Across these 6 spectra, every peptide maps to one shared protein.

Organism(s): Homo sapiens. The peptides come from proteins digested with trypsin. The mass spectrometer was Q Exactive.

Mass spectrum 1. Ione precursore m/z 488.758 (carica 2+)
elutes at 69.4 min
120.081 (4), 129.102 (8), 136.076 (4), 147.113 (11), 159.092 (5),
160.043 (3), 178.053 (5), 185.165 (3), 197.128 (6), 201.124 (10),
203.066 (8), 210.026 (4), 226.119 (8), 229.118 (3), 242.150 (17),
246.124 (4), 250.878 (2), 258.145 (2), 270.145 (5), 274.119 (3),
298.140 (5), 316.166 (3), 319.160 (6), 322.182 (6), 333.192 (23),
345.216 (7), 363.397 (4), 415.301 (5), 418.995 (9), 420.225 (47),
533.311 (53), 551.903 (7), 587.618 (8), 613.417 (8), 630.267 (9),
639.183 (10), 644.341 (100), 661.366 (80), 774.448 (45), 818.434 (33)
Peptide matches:
- DSIQISWK, very high, 99%
Fragment ions:
| m/z | ion |
|---|---|
| 147.113 | y1+ |
| 333.192 | y2+ |
| 420.225 | y3+ |
| 533.311 | y4+ |
| 661.366 | y5+ |
| 774.448 | y6+ |
| 203.066 | b2+ |
| 129.102 | y1-H2O+ |
| 316.166 | y2-NH3+ |
| 644.341 | y5-NH3+ |
| 322.182 | y5-H2O++ |
| 298.140 | b3-H2O+ |
| 201.124 | internal SI |
| 242.150 | internal IQ |
| 246.124 | internal SW-CO |
| 274.119 | internal SW |
| 159.092 | immonium W |

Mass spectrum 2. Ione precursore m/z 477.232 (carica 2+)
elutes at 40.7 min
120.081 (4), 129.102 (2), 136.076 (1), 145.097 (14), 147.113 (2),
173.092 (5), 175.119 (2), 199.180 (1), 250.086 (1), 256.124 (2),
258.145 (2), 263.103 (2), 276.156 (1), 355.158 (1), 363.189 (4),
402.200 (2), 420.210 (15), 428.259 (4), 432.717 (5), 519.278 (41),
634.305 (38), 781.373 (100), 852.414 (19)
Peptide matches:
- TAFDVGSEK, very high, 99%
Fragment ions:
| m/z | ion |
|---|---|
| 147.113 | y1+ |
| 276.156 | y2+ |
| 363.189 | y3+ |
| 420.210 | y4+ |
| 519.278 | y5+ |
| 634.305 | y6+ |
| 781.373 | y7+ |
| 852.414 | y8+ |
| 173.092 | b2+ |
| 129.102 | y1-H2O+ |
| 258.145 | y2-H2O+ |
| 402.200 | y4-H2O+ |
| 145.097 | a2+ |
| 263.103 | internal FD |
| 120.081 | immonium F |

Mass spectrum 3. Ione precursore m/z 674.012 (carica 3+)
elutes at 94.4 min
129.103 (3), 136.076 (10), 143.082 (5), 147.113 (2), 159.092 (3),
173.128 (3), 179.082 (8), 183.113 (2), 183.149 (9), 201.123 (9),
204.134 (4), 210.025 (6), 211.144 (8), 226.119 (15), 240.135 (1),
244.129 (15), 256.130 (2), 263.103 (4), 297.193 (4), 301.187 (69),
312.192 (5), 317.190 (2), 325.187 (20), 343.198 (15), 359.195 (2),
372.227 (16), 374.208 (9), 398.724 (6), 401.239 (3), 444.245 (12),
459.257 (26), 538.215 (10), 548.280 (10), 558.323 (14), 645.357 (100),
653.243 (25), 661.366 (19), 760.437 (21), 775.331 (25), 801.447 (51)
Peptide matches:
- (carb)-VTVTPIYTDGEGVSVSAPGK, high, 85%
Fragment ions:
| m/z | ion |
|---|---|
| 147.113 | y1+ |
| 204.134 | y2+ |
| 301.187 | y3+ |
| 372.227 | y4+ |
| 459.257 | y5+ |
| 558.323 | y6+ |
| 645.357 | y7+ |
| 801.447 | y9+ |
| 143.082 | b1+ |
| 244.129 | b2+ |
| 343.198 | b3+ |
| 444.245 | b4+ |
| 129.103 | y1-H2O+ |
| 226.119 | b2-H2O+ |
| 325.187 | b3-H2O+ |
| 173.128 | internal TV-CO |
| 183.113 | internal TV-H2O |
| 183.149 | internal PI-CO |
| 201.123 | internal TV |
| 211.144 | internal PI |
| 256.130 | internal SAP |
| 312.192 | internal TPI |
| 374.208 | internal PIY |
| 136.076 | immonium Y |

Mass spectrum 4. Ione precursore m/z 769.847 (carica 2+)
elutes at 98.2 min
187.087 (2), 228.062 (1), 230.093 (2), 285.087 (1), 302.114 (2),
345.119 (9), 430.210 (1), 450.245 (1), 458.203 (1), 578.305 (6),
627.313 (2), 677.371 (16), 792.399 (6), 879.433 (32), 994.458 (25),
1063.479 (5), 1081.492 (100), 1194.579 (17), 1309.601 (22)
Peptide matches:
- (carb)-WDISDSDVQQFR, high, 85%
Fragment ions:
| m/z | ion |
|---|---|
| 450.245 | y3+ |
| 578.305 | y4+ |
| 677.371 | y5+ |
| 792.399 | y6+ |
| 879.433 | y7+ |
| 994.458 | y8+ |
| 1081.492 | y9+ |
| 1194.579 | y10+ |
| 1309.601 | y11+ |
| 230.093 | b1+ |
| 345.119 | b2+ |
| 458.203 | b3+ |
| 1063.479 | y9-H2O+ |
| 430.210 | a3+ |

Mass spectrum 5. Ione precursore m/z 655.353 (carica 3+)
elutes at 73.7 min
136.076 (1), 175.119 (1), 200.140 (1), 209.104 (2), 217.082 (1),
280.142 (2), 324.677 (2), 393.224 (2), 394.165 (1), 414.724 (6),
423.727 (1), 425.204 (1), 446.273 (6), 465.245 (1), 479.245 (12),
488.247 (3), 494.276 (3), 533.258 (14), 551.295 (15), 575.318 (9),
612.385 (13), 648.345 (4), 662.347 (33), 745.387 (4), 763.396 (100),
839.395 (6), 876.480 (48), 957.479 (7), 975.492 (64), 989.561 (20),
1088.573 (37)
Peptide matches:
- AHAITGPPTELITSEVTAR, very high, 99%
Fragment ions:
| m/z | ion |
|---|---|
| 175.119 | y1+ |
| 446.273 | y4+ |
| 575.318 | y5+ |
| 662.347 | y6+ |
| 763.396 | y7+ |
| 876.480 | y8+ |
| 989.561 | y9+ |
| 209.104 | b2+ |
| 280.142 | b3+ |
| 393.224 | b4+ |
| 494.276 | b5+ |
| 551.295 | b6+ |
| 648.345 | b7+ |
| 324.677 | b7++ |
| 423.727 | b9++ |
| 975.492 | b10+ |
| 488.247 | b10++ |
| 1088.573 | b11+ |
| 414.724 | b9-H2O++ |
| 957.479 | b10-H2O+ |
| 479.245 | b10-H2O++ |
| 217.082 | internal SE |
| 425.204 | internal PPTE |

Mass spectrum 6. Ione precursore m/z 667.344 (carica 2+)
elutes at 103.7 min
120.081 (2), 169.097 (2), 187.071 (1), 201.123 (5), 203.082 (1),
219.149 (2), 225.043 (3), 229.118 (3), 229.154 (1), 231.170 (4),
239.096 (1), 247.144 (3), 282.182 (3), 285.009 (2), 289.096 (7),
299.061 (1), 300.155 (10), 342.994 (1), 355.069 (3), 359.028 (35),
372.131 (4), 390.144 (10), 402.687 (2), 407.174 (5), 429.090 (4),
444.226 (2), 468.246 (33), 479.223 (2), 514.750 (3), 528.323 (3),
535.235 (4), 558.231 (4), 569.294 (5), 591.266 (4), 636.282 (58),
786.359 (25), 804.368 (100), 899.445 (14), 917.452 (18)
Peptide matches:
- FVC(cam)QTPAIADIV, very high, 99%
Fragment ions:
| m/z | ion |
|---|---|
| 231.170 | y2+ |
| 247.144 | b2+ |
| 407.174 | b3+ |
| 535.235 | b4+ |
| 636.282 | b5+ |
| 804.368 | b7+ |
| 917.452 | b8+ |
| 786.359 | b7-H2O+ |
| 899.445 | b8-H2O+ |
| 219.149 | a2+ |
| 169.097 | internal PA |
| 187.071 | internal AD |
| 201.123 | internal DI-CO |
| 229.118 | internal DI |
| 282.182 | internal PAI |
| 289.096 | internal C(cam)Q |
| 300.155 | internal IAD |
| 372.131 | internal C(cam)QT-H2O |
| 390.144 | internal C(cam)QT |
| 468.246 | internal PAIAD |
| 120.081 | immonium F |

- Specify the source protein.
  Collagen alpha-1(XIV) chain (COL14A1, Q05707).